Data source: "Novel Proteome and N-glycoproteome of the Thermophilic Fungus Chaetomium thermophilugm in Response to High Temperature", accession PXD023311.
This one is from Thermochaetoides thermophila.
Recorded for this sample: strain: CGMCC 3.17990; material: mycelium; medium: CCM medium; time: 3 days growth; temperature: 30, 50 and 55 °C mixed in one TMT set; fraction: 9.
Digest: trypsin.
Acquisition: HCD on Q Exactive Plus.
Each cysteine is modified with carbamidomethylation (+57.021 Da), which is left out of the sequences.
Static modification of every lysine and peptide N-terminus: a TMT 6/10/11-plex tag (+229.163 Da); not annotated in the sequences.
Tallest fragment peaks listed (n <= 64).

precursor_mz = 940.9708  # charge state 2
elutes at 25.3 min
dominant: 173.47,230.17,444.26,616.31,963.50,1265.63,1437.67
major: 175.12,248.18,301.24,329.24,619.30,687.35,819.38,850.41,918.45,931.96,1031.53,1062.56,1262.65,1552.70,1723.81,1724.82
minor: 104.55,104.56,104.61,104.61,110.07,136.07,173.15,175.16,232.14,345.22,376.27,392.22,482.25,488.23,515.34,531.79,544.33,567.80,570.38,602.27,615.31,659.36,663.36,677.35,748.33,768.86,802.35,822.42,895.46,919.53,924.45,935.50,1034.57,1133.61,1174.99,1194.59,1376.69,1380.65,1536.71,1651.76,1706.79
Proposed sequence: VDGDAYLVAENCLGR
Conf.: almost certain, 99%
Mods: only the fixed ones; Formula: C77[13C]4H130N21[15N]O27S; Calculated mass: 1879.9301 Da; Intensity explained: 72%; Backbone bonds with an ion: 14 of 14; Species: Chaetomium thermophilum; Neutral mass: 1879.927 Da; Order not fixed by the main ion series: none
Ion assignments: imm Y at 136.07, y1 at 175.12, intact tag at 230.17, y2 at 232.14, a1 at 301.24, b1 at 329.24, y3 at 345.22, b2 at 444.26, y4-NH3 at 488.23, y5-NH3 at 602.27, b4 at 616.31, y5 at 619.30, a5 at 659.36, b5 at 687.35, y6 at 748.33, y7-NH3 at 802.35, y7 at 819.38, a6 at 822.42, b6 at 850.41, y8 at 918.45, precursor-H2O²⁺ at 931.96, a7 at 935.50, b7 at 963.50, y9 at 1031.53, a8 at 1034.57, b8 at 1062.56, b9 at 1133.61, y10 at 1194.59, b10 at 1262.65, y11 at 1265.63, b11 at 1376.69, y12 at 1380.65, y13 at 1437.67, b12 at 1536.71, y14 at 1552.70